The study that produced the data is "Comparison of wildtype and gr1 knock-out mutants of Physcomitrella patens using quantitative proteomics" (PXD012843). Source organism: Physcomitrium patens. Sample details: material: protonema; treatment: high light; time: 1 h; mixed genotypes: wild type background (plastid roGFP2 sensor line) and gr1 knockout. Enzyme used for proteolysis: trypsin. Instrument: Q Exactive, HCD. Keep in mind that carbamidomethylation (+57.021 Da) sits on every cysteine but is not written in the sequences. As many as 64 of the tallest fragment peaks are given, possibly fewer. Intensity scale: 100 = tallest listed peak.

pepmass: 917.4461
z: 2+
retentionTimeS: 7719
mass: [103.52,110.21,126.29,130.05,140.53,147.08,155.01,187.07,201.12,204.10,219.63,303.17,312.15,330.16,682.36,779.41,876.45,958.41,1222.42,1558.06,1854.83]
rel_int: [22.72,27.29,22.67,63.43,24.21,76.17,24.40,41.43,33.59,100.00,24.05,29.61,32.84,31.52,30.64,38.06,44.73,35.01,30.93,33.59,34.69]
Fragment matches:
mz,ion
147.08,y1 +Q
204.10,y2 +G
303.17,y3 +V
682.36,y8
779.41,y9 +P
876.45,y10 +P
330.16,b3 +DLT
958.41,b8
130.05,y1-NH3
187.07,y2-NH3
312.15,b3-H2O
201.12,a2
Sequence: DLTFENTHPPPPGGAVGQ [0.90]
Mods: none | Matched intensity: 69% | Bonds covered: 7 of 17 | Taxon: Physcomitrium patens | Neutral mass: 1832.878 Da | Cleavage: one end was not made by the enzyme | Residues the ladder does not order: D1-T3, F4-H8, P11-A15